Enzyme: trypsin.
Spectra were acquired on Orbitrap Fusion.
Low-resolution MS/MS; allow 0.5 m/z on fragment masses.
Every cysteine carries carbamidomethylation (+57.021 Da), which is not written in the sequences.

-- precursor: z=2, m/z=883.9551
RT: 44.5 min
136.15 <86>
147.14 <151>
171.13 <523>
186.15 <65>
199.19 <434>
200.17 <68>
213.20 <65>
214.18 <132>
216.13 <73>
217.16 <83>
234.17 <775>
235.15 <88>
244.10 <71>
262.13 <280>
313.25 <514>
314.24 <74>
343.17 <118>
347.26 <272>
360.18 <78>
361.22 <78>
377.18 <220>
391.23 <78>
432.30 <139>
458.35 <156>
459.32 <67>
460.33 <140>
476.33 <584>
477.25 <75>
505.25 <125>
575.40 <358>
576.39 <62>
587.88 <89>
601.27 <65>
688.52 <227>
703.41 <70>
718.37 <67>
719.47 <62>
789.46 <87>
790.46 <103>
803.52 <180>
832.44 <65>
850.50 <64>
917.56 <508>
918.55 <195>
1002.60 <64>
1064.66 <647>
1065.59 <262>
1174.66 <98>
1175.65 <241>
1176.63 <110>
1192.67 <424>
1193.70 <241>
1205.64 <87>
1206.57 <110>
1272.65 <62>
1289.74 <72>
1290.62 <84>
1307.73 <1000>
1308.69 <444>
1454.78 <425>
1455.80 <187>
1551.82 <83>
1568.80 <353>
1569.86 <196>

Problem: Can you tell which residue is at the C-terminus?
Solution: Residue: lysine (K).

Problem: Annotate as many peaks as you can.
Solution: y1 = 147.14 | y2 = 234.17 | y3 = 347.26 | y4 = 476.33 | y5 = 575.40 | y6 = 688.52 | y7 = 803.52 | y8 = 917.56 | y9 = 1064.66 | y10 = 1192.67 | y11 = 1307.73 | y12 = 1454.78 | y13 = 1568.80 | b2 = 199.19 | b3 = 313.25 | b4 = 460.33 | b6 = 703.41 | b7 = 850.50 | y2-H2O = 216.13 | y2-NH3 = 217.16 | y4-H2O = 458.35 | y10-H2O++ = 587.88 | y11-H2O = 1289.74 | y11-NH3 = 1290.62 | y13-NH3 = 1551.82 | b7-H2O = 832.44 | a2 = 171.13 | a4 = 432.30 | b10-H2O or y10-H2O = 1174.66 | y10-NH3 or b10-NH3 = 1175.65 | y4 isotope = 477.25 | y5 isotope = 576.39 | y8 isotope = 918.55 | y9 isotope = 1065.59 | y10 isotope = 1193.70 | y11 isotope = 1308.69 | y12 isotope = 1455.80 | y13 isotope = 1569.86

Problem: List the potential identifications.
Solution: VVNFDQFNDLVELSK (99%)

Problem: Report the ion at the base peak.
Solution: m/z 1307.73 is assigned as y11, that is, the last 11 residues (DQFNDLVELSK), charge 1+.

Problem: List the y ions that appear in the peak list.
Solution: y1, y2, y3, y4, y5, y6, y7, y8, y9, y10, y11, y12 and y13.